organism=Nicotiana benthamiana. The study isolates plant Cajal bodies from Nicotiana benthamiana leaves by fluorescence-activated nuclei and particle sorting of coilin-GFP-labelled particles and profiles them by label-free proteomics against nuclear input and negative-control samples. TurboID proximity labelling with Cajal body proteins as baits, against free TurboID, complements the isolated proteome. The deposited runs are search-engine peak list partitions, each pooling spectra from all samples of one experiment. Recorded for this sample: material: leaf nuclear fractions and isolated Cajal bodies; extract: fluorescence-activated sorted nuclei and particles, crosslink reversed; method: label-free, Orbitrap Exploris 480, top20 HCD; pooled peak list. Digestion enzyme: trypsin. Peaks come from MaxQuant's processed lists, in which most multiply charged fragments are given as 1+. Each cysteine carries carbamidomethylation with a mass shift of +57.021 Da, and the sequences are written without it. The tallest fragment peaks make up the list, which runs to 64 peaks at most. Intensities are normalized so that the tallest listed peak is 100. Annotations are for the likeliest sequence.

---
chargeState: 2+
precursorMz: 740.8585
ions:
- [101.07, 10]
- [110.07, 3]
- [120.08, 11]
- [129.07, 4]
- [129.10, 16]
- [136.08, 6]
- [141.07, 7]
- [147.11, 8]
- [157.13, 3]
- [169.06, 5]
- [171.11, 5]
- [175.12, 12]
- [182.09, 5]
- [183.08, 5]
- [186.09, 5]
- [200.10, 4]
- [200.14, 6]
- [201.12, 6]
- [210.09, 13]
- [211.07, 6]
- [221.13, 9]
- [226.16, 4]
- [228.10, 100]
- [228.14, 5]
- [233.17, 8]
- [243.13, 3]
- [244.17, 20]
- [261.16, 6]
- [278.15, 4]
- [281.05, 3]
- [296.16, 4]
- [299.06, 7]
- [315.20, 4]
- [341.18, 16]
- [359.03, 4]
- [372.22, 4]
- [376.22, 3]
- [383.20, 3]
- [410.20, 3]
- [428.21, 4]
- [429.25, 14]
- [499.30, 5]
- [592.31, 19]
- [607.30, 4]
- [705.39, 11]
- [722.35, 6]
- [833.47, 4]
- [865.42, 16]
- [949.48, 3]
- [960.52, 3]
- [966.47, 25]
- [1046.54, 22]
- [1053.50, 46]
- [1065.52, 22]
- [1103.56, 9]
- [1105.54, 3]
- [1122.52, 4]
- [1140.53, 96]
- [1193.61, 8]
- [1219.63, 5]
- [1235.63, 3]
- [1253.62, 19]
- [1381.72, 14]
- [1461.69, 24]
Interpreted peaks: 147.11 y1 | 244.17 y2 | 315.20 y3 | 372.22 y4 | 429.25 y5 | 592.31 y6 | 705.39 y7 | 865.42 y8 | 966.47 y9 | 1053.50 y10 | 1140.53 y11 | 1253.62 y12 | 228.10 b2 | 341.18 b3 | 428.21 b4 | 129.10 y1-18 | 226.16 y2-18 | 1122.52 y11-18 | 210.09 b2-18 | 211.07 b2-17 | 410.20 b4-18 | 200.10 a2 | 101.07 internal GA-28 | 129.07 internal GA | 186.09 internal GGA | 200.14 internal NI-28 | 201.12 internal IS | 228.14 internal NI | 136.08 imm Y
Rank 1: (+42.01)-ANISSTCIYGGAPK - 0.75